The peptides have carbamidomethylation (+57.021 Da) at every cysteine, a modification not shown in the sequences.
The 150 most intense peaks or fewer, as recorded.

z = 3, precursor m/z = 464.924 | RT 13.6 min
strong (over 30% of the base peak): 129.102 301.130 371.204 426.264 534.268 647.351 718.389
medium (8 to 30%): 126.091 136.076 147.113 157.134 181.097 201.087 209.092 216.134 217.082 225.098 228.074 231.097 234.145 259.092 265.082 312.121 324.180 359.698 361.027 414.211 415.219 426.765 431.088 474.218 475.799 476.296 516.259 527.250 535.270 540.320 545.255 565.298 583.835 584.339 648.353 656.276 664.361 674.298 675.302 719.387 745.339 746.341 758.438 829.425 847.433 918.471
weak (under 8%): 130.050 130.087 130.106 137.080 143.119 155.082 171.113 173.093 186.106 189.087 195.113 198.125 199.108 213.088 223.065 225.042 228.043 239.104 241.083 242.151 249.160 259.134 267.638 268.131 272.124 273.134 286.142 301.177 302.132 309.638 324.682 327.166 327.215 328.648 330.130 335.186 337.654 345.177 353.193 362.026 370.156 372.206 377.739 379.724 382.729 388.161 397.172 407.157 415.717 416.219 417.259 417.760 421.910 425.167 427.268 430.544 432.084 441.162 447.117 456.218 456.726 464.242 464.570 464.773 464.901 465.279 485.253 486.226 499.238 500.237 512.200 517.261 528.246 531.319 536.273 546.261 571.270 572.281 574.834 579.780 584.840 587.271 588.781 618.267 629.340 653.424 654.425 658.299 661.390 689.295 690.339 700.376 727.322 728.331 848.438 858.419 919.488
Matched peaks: 653.424 -> y5, 327.215 -> y5^2+, 377.739 -> y6^2+ +T, 426.264 -> y7^2+ +P, 475.799 -> y8^2+ +V, 540.320 -> y9^2+ +E, 583.835 -> y10^2+ +S, 421.910 -> y11^3+ +P, 417.259 -> y7-H2O^2+, 531.319 -> y9-H2O^2+, 574.834 -> y10-H2O^2+, 209.092 -> b2-H2O, 425.167 -> b4-H2O, 199.108 -> a2, 286.142 -> a3, 417.760 -> y7-H2O^2+ 13C, 426.765 -> y7^2+ 13C, 427.268 -> y7^2+ 13C2, 476.296 -> y8^2+ 13C, 584.339 -> y10^2+ 13C, 584.840 -> y10^2+ 13C2
Best match: EPSEVPTPKRPR
Estimated confidence: fairly high
Could also be: nothing close
Mods: none
Intensity explained: 15%
Bonds covered: 7 of 11
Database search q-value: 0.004
Source protein: High mobility group protein HMG-I/HMG-Y (HMGA1, P17096)
Residues: 47-58
Precursor neutral mass: 1391.750 Da
Order taken from the database: P8-R12

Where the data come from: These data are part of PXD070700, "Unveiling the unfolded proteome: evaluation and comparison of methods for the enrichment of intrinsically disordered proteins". Sample from Homo sapiens. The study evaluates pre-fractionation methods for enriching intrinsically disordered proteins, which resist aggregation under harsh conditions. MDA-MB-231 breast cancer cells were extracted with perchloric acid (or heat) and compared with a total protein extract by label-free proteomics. Recorded for this sample: strain: MDA-MB-231; material: cells; health: breast adenocarcinoma; medium: DMEM with 10% fetal bovine serum; extract: perchloric acid extraction (5%). The proteins were cleaved with trypsin. Spectra were acquired by HCD fragmentation; the instrument was Orbitrap Exploris 240.